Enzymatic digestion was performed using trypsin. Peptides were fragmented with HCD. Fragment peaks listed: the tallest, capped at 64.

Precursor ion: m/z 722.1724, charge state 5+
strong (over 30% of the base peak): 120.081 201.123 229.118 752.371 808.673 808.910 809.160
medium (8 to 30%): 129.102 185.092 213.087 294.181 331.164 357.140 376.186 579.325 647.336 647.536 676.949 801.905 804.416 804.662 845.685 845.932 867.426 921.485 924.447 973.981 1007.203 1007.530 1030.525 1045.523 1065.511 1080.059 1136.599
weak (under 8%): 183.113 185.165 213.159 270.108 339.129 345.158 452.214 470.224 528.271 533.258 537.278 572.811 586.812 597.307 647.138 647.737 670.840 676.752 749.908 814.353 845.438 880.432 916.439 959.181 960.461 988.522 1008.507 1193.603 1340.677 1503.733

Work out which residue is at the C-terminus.
Lysine [K].

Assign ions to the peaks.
{"294.181": "y2", "579.325": "y4", "880.432": "y6", "1065.511": "y8", "533.258": "y8^2+", "1193.603": "y9", "597.307": "y9^2+", "1340.677": "y10", "670.840": "y10^2+", "1503.733": "y11", "752.371": "y11^2+", "801.905": "y12^2+", "867.426": "y13^2+", "924.447": "y14^2+", "973.981": "y15^2+", "1030.525": "y16^2+", "1080.059": "y17^2+", "1136.599": "y18^2+", "921.485": "y23^3+", "959.181": "y24^3+", "1007.203": "y26^3+", "647.138": "y28^5+", "229.118": "b2", "376.186": "b3", "129.102": "y1-H2O", "201.123": "a2", "185.092": "int. PD-CO", "185.165": "int. LV-CO", "213.087": "int. PD", "213.159": "int. LV", "270.108": "int. PDG", "345.158": "int. VNM", "357.140": "int. PDGS", "470.224": "int. PDGSI", "120.081": "Imm-F", "647.336": "y28^5+ 13C", "647.536": "y28^5+ 13C2", "647.737": "y28^5+ 13C3", "1007.530": "y26^3+ 13C"}

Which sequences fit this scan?
  DLFPDGSISSSTKLVLVNMVYFKGQWDREFK, secure